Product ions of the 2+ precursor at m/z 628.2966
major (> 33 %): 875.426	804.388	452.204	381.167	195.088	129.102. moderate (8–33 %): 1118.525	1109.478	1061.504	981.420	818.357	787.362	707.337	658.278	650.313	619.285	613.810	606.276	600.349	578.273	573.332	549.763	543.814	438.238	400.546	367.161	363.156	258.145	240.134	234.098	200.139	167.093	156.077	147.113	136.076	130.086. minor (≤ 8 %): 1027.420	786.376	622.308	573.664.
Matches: {"HGWAPGPDYQK": 0.99}
Modified residues: none
Formula: C58H78N16O16
Monoisotopic mass: 1254.5782 Da
Precursor error: +0.4 ppm
Explained intensity: 83%
Bond coverage: 9 of 10
Organism: Homo sapiens
Identified fragments:
147.113 y1 +K
438.238 y3 +YQ
650.313 y5 +PD
707.337 y6 +G
804.388 y7 +P
875.426 y8 +A
1061.504 y9 +W
1118.525 y10 +G
195.088 b2 +HG
381.167 b3 +W
452.204 b4 +A
606.276 b6 +PG
818.357 b8 +PD
981.420 b9 +Y
1109.478 b10 +Q
129.102 y1-H2O
130.086 y1-NH3
258.145 y2-NH3
786.376 y7-H2O
787.362 y7-NH3
363.156 b3-H2O
167.093 a2
619.285 p-H2O++
367.161 int. PGPD
658.278 int. PGPDYQ
136.076 imm Y

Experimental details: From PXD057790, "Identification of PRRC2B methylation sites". Species of origin: Homo sapiens. Conditions of this sample: strain: HEK 293T; extract: chymotrypsin digest. Digestion enzyme: chymotrypsin. Fragment spectra were generated by HCD and measured on Q Exactive.